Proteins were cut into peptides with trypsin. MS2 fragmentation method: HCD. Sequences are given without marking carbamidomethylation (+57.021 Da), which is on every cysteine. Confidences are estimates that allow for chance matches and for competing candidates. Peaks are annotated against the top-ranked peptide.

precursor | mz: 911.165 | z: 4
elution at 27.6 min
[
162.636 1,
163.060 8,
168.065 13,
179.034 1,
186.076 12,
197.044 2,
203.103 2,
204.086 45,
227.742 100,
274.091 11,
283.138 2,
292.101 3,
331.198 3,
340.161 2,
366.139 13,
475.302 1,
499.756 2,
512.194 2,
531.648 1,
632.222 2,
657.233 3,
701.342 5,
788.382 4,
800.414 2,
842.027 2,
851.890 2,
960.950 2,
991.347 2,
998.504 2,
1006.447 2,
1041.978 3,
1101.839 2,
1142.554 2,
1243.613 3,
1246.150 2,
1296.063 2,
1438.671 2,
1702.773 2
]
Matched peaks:
* 331.198 = y3
* 340.161 = b4
* 499.756 = y10(2+)
* 701.342 = y7
* 788.382 = y8
* 998.504 = y10
* 1142.554 = y12
* 1243.613 = y13
Match: GPGQMTTNADTDGDSYKDKTESVTSGPLSPEGSPSK
Confidence: weak